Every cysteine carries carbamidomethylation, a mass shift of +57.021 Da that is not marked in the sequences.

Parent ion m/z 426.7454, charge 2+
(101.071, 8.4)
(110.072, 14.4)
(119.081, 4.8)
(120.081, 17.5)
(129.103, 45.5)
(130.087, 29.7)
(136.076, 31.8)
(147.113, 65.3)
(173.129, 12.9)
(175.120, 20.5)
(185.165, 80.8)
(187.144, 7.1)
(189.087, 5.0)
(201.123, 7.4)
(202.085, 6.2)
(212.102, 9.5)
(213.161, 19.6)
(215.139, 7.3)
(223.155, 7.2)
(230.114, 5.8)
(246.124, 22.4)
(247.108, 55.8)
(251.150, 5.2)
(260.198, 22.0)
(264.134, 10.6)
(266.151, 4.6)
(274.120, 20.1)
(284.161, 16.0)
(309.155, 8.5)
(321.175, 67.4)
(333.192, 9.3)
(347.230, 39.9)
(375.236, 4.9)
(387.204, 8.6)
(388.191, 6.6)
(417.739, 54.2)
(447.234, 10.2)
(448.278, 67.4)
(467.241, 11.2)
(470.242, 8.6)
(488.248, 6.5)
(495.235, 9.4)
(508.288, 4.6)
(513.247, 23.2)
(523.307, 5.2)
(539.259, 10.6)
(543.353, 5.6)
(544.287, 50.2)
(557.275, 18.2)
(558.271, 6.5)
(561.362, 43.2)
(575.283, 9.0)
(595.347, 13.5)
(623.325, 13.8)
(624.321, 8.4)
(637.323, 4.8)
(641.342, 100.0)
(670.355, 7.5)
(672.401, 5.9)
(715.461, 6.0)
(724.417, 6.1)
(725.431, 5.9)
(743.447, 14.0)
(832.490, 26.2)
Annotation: 147.11 = y1 +K | 260.20 = y2 +L | 347.23 = y3 +S | 448.28 = y4 +T | 561.36 = y5 +L | 129.10 = y1-H2O | 130.09 = y1-NH3 | 543.35 = y5-H2O | 274.12 = b2-H2O | 387.20 = b3-H2O | 388.19 = b3-NH3 | 488.25 = b4-H2O | 575.28 = b5-H2O | 101.07 = a1 | 264.13 = a2 | 417.74 = precursor-H2O++ | 136.08 = imm Y
Call: QYLTSLK
Certainty: 99%
Modified residues: none | Theoretical neutral mass: 851.4753 Da | Error: +1.1 ppm | Bond coverage: 5 of 6 | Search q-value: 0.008 | Protein match: Fibrous sheath-interacting protein 2 (FSIP2, Q5CZC0) | Position in protein: 142-148 | Taxon: Homo sapiens | Observed mass: 851.476 Da | Residues the ladder does not order: Q1-Y2

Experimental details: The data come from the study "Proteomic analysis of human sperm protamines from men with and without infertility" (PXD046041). The sample was sourced from Homo sapiens. The protease used was trypsin. The spectra were recorded on Orbitrap Fusion Lumos.